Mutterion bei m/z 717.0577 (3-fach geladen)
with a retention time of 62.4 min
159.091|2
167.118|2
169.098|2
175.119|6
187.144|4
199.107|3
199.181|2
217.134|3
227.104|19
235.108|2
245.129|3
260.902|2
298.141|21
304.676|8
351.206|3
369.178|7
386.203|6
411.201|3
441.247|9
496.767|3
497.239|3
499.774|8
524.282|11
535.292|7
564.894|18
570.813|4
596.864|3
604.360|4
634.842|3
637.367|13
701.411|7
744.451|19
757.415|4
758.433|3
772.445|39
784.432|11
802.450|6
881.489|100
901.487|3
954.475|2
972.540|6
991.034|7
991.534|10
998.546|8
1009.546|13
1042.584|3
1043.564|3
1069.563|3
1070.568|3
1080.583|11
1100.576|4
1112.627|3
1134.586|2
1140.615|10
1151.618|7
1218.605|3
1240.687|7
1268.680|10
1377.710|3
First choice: QLLTGPRDGAAGQGPGRGLTAR [60%]
Measured neutral mass: 2148.151 Da
Identified fragments: y(1) at 175.119; b(8)++ at 441.247; b(10)-NH3++ at 496.767; y(11)++ at 535.292; y(12)++ at 570.813; y(14)++ at 634.842; b(8) at 881.489; b(10)-H2O at 991.534; b(10) at 1009.546; b(11) at 1080.583; y(12) at 1140.615; y(14) at 1268.680

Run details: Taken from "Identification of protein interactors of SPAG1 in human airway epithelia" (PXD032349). Taxon: Homo sapiens. Protease: trypsin. Mass spectrometer Q Exactive HF, fragmentation HCD.